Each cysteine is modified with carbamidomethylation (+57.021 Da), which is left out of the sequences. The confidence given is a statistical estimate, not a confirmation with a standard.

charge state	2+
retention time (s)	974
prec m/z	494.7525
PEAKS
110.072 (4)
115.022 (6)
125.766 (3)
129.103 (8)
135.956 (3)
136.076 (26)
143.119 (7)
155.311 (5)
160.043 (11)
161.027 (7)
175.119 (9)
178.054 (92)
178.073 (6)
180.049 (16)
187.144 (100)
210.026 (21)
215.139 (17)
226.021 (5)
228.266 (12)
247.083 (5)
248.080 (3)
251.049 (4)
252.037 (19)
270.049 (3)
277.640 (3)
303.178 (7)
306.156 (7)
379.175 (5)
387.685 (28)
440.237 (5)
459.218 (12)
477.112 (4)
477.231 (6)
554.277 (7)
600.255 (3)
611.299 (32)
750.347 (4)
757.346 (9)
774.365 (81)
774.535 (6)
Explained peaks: 175.12 -> y1 +R, 303.18 -> y2 +Q, 440.24 -> y3 +H, 554.28 -> y4 +N, 277.64 -> y4++, 611.30 -> y5 +G, 306.16 -> y5++, 774.37 -> y6 +Y, 387.69 -> y6++, 215.14 -> b2 +TL, 757.35 -> y6-NH3, 379.18 -> y6-NH3++, 187.14 -> a2, 110.07 -> imm. H, 136.08 -> imm. Y
Assignment: TLYGNHQR (confident)
Elemental formula: C42H65N15O13 | Monoisotopic mass: 987.4886 Da | Precursor mass error: +1.8 ppm | Bond coverage: 6 of 7 | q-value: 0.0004

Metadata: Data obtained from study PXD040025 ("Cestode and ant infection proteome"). Organism(s): Temnothorax nylanderi. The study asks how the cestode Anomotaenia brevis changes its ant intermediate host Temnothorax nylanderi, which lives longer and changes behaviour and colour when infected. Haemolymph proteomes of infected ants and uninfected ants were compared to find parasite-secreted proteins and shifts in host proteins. The proteins were cleaved with trypsin. Acquisition details: instrument Q Exactive HF, fragmentation HCD.